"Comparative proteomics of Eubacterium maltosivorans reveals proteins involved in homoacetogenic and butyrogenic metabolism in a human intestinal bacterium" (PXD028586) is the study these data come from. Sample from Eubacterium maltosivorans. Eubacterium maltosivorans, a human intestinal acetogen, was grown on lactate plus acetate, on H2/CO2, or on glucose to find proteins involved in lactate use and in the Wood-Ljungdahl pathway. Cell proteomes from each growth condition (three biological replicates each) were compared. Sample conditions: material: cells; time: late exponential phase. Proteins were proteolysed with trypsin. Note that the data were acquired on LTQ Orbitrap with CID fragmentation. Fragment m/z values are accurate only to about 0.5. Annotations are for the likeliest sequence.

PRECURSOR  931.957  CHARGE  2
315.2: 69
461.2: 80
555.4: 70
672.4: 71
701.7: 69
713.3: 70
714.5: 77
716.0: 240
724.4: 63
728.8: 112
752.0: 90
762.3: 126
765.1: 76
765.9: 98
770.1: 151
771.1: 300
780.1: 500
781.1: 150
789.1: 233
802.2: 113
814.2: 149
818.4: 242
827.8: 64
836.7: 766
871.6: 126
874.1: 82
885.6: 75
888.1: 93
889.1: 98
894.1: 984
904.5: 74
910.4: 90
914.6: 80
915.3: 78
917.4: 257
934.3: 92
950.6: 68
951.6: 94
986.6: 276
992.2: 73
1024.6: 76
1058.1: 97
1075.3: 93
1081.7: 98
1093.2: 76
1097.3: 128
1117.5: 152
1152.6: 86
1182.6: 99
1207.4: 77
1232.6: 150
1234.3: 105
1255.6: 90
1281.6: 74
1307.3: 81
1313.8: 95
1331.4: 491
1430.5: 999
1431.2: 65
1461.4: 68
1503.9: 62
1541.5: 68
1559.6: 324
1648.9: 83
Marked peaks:
mz,ion
992.2,y9
1093.2,y10 +T
770.1,b8
871.6,b9 +T
986.6,b10 +D
1117.5,b11 +M
1232.6,b12 +D
1331.4,b13 +V
1430.5,b14 +V
716.0,b14 2+
1559.6,b15 +E
780.1,b15 2+
836.7,b16 2+ +I
894.1,b17 2+ +D
1075.3,y10-H2O
1541.5,b15-H2O
Proposed peptide: ILAKGDATTDMDVVEIDG 99%
Modified residues: none | Formula: C78H131N19O31S | Calculated mass: 1861.8979 Da | Backbone bonds with an ion: 10 of 17 | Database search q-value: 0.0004 | Protein match: PTS glucose transporter subunit IIA (CPZ25_020425, A0A4P9CF28) | Species: Eubacterium maltosivorans | Observed mass: 1861.899 Da | Order not fixed by the main ion series: I1-T8